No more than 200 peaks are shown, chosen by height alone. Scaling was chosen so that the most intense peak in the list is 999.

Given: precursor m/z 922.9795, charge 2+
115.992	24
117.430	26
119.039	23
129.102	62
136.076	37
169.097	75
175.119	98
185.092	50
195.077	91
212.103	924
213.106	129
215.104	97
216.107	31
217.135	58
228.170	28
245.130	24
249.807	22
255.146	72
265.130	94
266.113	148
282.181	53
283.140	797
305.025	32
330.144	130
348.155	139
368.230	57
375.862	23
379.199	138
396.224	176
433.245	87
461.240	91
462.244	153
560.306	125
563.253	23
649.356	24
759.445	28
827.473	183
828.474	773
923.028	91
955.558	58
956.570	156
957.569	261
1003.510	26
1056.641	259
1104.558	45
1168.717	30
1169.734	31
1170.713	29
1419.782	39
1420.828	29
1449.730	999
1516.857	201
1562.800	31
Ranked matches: {"NPALPFTTSTLQQEAAR": "90%"}
PTMs: none; Elemental formula: C80H129N23O27; Error: +0.9 ppm; Explained intensity: 54%; Protein's organism: Bacillus subtilis; Order not fixed by the main ion series: N1-P2, P5-T7, S9-A16
Fragment matches: 169.097 PA internal, 175.119 y1, 195.077 b2-NH3, 212.103 b2, 213.106 b2 13C, 217.135 PF-CO internal, 245.130 PF internal, 255.146 a3, 265.130 b3-H2O, 266.113 b3-NH3, 282.181 PAL internal, 283.140 b3, 368.230 a4, 379.199 b4-NH3, 396.224 b4, 1003.510 y9, 1104.558 y10, 1449.730 y13, 1562.800 y14

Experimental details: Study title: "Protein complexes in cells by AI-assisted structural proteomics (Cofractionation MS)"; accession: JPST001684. Taxon: Bacillus subtilis subsp. subtilis str. 168. The sample: strain: 168. The protein sample was treated with trypsin for digestion. These spectra were measured on Q Exactive.